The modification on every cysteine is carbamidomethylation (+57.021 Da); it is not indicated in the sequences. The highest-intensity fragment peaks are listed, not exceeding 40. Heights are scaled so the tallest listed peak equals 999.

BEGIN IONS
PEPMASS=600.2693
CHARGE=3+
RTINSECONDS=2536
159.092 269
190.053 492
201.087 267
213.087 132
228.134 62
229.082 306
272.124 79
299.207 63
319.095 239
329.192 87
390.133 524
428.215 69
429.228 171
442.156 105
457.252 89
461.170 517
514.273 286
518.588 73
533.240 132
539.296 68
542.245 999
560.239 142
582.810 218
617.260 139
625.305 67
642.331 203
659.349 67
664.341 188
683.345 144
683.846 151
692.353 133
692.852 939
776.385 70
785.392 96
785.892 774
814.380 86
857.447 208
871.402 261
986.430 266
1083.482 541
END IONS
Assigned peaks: b(1) (190.05) | internal EA (201.09) | internal PD (213.09) | internal AVG (228.13) | internal EAA (272.12) | b(2) (319.10) | y(3) (329.19) | b(3) (390.13) | internal PDGGD (442.16) | y(5) (457.25) | b(4) (461.17) | y(6) (514.27) | y(12)-H2O++ (533.24) | y(12)++ (542.25) | b(5) (560.24) | b(6) (617.26) | y(7)-NH3 (625.31) | y(7) (642.33) | y(9) (814.38) | y(10) (871.40) | y(11) (986.43) | y(12) (1083.48)
Suggested sequence: (+42.01)-M(+15.99)EAAVGVPDGGDQGGAGPR (90%)
Mods: acetylation on the N-terminus and oxidation on M1 | Precursor error: -5.1 ppm | Matched intensity: 59% | Cleavages seen: 14 of 18 | Source protein: OTU domain-containing protein 4 (OTUD4, Q01804) | Observed mass: 1797.786 Da | Residues whose order the peaks leave open: G11-D12, G15-A16, G17-R19

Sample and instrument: Organism: Homo sapiens. The sample: strain: A549; material: cells; treatment: TNF-alpha; extract: FLAG-TNF receptor complex pull-down, in-gel digestion; method: SILAC labelling; fraction: 2. The proteins underwent trypsin digestion. The fragments were produced by HCD.